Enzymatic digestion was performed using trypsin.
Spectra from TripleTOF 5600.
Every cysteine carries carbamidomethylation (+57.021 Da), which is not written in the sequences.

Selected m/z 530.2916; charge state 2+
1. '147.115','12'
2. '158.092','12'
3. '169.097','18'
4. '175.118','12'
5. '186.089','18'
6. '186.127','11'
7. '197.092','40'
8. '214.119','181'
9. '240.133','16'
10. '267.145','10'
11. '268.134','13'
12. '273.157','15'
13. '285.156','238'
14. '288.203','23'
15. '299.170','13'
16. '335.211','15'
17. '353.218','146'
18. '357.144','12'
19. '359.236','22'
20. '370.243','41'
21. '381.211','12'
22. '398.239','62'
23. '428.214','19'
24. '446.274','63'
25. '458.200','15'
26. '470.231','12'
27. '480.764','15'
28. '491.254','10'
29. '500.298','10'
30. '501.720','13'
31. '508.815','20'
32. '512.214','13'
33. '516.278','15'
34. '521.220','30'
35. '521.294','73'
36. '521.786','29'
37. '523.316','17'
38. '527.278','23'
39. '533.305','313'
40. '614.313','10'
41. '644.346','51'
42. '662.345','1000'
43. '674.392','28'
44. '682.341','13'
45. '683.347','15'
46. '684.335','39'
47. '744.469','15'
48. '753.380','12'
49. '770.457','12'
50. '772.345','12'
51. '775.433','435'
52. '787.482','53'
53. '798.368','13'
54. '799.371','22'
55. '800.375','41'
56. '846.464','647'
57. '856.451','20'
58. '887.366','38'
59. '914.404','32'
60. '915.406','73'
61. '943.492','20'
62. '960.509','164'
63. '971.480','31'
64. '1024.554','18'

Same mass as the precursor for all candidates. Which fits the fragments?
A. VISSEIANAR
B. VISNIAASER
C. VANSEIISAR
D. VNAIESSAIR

Answer: D, VNAIESSAIR. How many b and y ions does each candidate match? 3 for A, 3 for B, 7 for C and 15 for D.

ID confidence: 99%
Peak assignments: y1 (175.118), y2 (288.203), y3 (359.236), y4 (446.274), y5 (533.305), y6 (662.345), y7 (775.433), y8 (846.464), y9 (960.509), y9²⁺ (480.764), b2 (214.119), b3 (285.156), b4 (398.239), b5 (527.278), b6 (614.313), y1-NH3 (158.092), y5-NH3 (516.278), y6-H2O (644.346), y9-NH3 (943.492), b2-NH3 (197.092), b3-H2O (267.145), b3-NH3 (268.134), b4-NH3 (381.211), b7-H2O (683.347), a2 (186.127), a4 (370.243), parent-H2O²⁺ (521.294), parent-NH3²⁺ (521.786), internal NAI (299.170), internal NAIE (428.214)